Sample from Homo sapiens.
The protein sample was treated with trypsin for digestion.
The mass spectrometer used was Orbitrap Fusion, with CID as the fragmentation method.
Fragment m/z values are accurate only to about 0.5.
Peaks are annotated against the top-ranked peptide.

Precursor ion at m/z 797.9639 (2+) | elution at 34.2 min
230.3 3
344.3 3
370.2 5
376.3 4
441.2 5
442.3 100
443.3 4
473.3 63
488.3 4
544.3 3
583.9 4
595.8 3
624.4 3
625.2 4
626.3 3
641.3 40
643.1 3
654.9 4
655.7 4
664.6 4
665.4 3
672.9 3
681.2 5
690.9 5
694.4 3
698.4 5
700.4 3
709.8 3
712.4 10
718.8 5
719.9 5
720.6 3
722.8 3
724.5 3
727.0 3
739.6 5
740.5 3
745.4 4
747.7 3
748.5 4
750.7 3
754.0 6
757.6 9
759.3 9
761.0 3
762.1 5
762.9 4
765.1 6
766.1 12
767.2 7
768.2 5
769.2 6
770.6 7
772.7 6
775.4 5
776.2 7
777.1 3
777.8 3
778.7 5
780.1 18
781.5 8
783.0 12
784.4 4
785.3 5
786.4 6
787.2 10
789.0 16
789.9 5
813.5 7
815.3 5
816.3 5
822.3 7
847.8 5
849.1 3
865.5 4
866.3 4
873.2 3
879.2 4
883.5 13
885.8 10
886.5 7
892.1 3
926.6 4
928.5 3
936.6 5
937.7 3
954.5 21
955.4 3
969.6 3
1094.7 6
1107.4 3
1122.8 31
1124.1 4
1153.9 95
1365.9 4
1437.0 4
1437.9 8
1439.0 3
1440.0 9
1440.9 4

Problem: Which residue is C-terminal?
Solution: K, lysine.

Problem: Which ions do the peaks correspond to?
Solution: y1 at 376.3, b2 at 442.3, b2 M+1 at 443.3, y2 at 473.3, y3 at 544.3, y4-17 at 624.4, y4 at 641.3, y5 at 712.4, y6-18 at 781.5, parent-18^2 at 789.0, b6-18 at 865.5, b6 at 883.5, b7-18 at 936.6, b7-18 M+1 at 937.7, b7 at 954.5, b7 M+1 at 955.4, y7 at 969.6, b9 at 1122.8, y9 at 1153.9

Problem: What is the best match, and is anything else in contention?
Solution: [TMT6plex]-PDPSK[Acetyl]SAPAPK[TMT6plex]
Match probability: 0.99

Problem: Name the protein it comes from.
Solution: Histone H2B type 3-B (H2BC26, Q8N257), residues 2 to 12.

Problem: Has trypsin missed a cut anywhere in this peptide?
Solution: No site was missed.

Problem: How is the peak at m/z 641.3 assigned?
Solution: The ion y4 accounts for m/z 641.3: the last 4 residues (PAPK), charge 1+.

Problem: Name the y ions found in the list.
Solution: y1, y2, y3, y4, y5, y7 and y9.